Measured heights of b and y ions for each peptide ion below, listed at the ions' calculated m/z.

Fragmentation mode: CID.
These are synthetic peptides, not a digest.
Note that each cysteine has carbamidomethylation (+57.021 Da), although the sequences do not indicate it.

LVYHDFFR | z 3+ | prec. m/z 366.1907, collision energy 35
161.597 1 y2++
175.119 1 y1
213.160 25 b2
235.132 1 y3++
257.145 4 b4++
292.645 1 y4++
314.658 3 b5++
322.187 3 y2
361.174 1 y5++
376.223 1 b3
388.192 1 b6++
469.256 4 y3
492.240 100 y7++
513.282 1 b4
584.283 12 y4
628.309 1 b5
721.342 1 y5
775.377 1 b6
884.405 1 y6

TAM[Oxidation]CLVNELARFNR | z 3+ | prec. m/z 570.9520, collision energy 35
173.092 2 b2
175.119 1 y1
218.619 1 y3++
289.162 1 y2
296.669 1 y4++
320.127 2 b3
332.188 2 y5++
388.730 3 y6++
436.230 1 y3
453.251 2 y7++
480.158 2 b4
510.273 16 y8++
559.807 28 y9++
593.242 2 b5
616.349 21 y10++
638.313 1 b11++
663.369 1 y5
692.311 2 b6
696.364 81 y11++
769.882 100 y12++
776.453 1 y6
805.401 3 y13++
806.354 2 b7
905.495 1 y7
935.396 1 b8
1048.480 1 b9
1119.517 1 b10
1275.618 1 b11

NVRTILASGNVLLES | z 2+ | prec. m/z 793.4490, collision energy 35
235.092 1 y2
348.177 4 y3
370.220 3 b3
428.256 1 b8++
461.261 9 y4
471.267 4 b4
513.788 3 b10++
560.329 5 y5
563.322 13 b11++
584.352 16 b5
619.864 23 b12++
674.372 3 y6
676.406 38 b13++
686.893 8 y13++
697.436 37 b6
731.393 32 y7
736.428 6 y14++
740.928 100 b14++
768.473 40 b7
818.425 13 y8
855.505 15 b8
889.463 15 y9
912.526 4 b9
1002.547 9 y10
1026.569 7 b10
1115.631 1 y11
1125.637 27 b11
1216.678 2 y12
1238.722 26 b12
1351.806 14 b13
1372.779 2 y13
1471.848 1 y14

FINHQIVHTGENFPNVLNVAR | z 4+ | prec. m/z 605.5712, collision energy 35
175.119 1 y1
230.137 1 y4++
246.156 2 y2
256.634 1 b4++
261.160 3 b2
286.679 3 y5++
336.214 2 y6++
345.224 5 y3
364.198 1 b9+++
375.203 1 b3
377.206 1 b6++
383.205 1 b10+++
426.219 1 b11+++
426.740 1 b7++
441.761 25 y8++
459.267 37 y4
464.234 1 b12+++
495.269 1 b8++
512.262 1 b4
513.256 3 b13+++
515.296 1 y9++
523.271 1 y14+++
545.607 3 b14+++
545.793 3 b9++
556.294 1 y15+++
572.317 36 y10++
572.352 36 y5
574.304 9 b10++
583.622 10 b15+++
593.988 1 y16+++
638.825 1 b11++
640.320 1 b5
665.349 1 y12++
671.420 7 y6
682.361 1 y18+++
692.353 2 b18+++
695.847 24 b12++
715.873 1 y13++
720.375 1 y19+++
725.376 7 b19+++
749.055 1 b20+++
753.404 1 b6
769.381 100 b13++
784.402 1 y14++
785.463 6 y7
817.907 1 b14++
852.473 8 b7
874.929 51 b15++
882.516 5 y8
890.479 1 y16++
924.463 32 b16++
954.508 1 y17++
1029.584 1 y9
1038.026 1 b18++
1087.561 1 b19++
1147.601 1 b10
1276.643 1 b11
1390.686 1 b12
1537.755 1 b13